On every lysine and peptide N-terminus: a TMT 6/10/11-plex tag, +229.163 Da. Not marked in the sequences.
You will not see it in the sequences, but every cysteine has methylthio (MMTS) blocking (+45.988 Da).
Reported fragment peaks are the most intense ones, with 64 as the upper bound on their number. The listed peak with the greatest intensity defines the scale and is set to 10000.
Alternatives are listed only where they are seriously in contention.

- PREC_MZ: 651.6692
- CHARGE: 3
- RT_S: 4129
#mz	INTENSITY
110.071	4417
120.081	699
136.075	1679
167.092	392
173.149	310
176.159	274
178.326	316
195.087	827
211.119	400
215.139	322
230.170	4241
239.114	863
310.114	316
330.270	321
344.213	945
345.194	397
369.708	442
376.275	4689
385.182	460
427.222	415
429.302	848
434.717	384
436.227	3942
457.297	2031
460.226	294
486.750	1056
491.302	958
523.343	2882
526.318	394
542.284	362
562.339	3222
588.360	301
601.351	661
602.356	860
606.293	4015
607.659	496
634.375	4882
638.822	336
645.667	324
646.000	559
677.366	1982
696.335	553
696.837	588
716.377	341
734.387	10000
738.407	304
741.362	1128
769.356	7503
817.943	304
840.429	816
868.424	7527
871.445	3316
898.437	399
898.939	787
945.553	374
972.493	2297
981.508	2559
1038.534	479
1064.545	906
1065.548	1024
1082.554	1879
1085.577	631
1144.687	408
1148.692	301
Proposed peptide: NICYVITHGDAKD
Confidence: 0.99
PTMs: only the fixed ones
Formula: C79[13C]8H139N19[15N]2O25S2
Monoisotopic mass: 1951.9901 Da
Precursor error: -2.2 ppm
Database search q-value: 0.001
Peptide ends: one end was not made by the enzyme
Order taken from the database: K12-D13
Annotation:
110.071,Imm-H
136.075,Imm-Y
167.092,int. HG-28
195.087,int. HG
211.119,int. TH-28
215.139,int. IT
230.170,cleaved tag
239.114,int. TH
310.114,int. HGD
344.213,b1
427.222,y6-18^2
429.302,a2
436.227,y6^2
457.297,b2
486.750,y7^2
491.302,y2
562.339,y3
601.351,int. GDAK
606.293,b3
638.822,b9^2
645.667,prec-18^3
646.000,prec-17^3
677.366,y4
696.335,b10^2
696.837,b10^2 iso1
716.377,y5-18
734.387,y5
741.362,a4
769.356,b4
840.429,a5
868.424,b5
871.445,y6
972.493,y7
981.508,b6
1064.545,b7-18
1065.548,b7-18 iso1
1082.554,b7
1085.577,y8

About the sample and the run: Species: Mus musculus. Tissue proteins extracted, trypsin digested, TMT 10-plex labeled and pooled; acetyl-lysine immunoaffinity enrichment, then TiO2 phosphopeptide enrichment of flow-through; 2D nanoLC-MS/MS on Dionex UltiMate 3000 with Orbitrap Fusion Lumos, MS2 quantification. Conditions of this sample: strain: C57BL/6J; material: quadriceps muscle; extract: TiO2 phosphopeptide enrichment (acetyl-lysine flow-through); sex: female; mixed groups: young, aged, aged + Corylin, pooled reference. Enzyme: trypsin. Tandem mass spectra were obtained on Orbitrap Fusion Lumos.